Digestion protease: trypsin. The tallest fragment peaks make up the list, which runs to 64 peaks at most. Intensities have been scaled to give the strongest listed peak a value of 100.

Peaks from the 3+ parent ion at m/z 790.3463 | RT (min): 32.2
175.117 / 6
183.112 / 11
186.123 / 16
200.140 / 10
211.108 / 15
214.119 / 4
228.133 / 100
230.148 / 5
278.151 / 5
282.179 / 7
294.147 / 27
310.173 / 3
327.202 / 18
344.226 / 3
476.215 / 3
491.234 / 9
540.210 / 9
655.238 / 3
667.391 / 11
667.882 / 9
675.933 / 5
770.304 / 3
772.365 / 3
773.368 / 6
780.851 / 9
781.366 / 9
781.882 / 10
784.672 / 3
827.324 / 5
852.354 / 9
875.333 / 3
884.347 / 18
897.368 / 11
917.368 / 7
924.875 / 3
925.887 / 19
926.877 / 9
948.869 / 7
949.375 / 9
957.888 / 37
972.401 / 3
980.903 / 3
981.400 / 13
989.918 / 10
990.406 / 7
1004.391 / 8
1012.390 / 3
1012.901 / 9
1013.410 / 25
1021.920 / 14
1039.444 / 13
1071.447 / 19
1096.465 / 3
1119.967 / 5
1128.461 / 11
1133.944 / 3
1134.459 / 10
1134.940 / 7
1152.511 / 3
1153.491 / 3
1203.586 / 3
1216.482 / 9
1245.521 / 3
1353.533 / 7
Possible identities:
1. INVQFNNGEHGFDNKDMDM[+15.9949]K	65%
2. INVQFNNGEHGFDNKDM[+15.9949]DMK	30%
From protein: Ectonucleotide pyrophosphatase/phosphodiesterase family member 7 (ENPP7, Q6UWV6); Measured neutral mass: 2368.017 Da
Peak identities under the best match: 200.14: a2; 211.11: b2-NH3; 228.13: b2; 230.15: y2-CH4SO; 294.15: y2; 310.17: b3-NH3; 327.20: b3; 476.22: y4-CH4SO; 540.21: y4; 655.24: y5; 770.30: y13++; 784.67: parent-NH3+++; 827.32: y14++; 852.35: y15-CH4SO++; 875.33: y15-H2O++; 884.35: y15++; 897.37: y7; 925.89: y16-CH4SO++; 948.87: y16-H2O++; 949.38: y16-NH3++; 957.89: y16++; 972.40: b17-NH3++; 1012.39: y8; 1012.90: y17-H2O++; 1013.41: y17-NH3++; 1021.92: y17++; 1039.44: y18-CH4SO++; 1071.45: y18++; 1096.47: y19-CH4SO++; 1119.97: y19-NH3++; 1128.46: y19++; 1216.48: y10; 1353.53: y11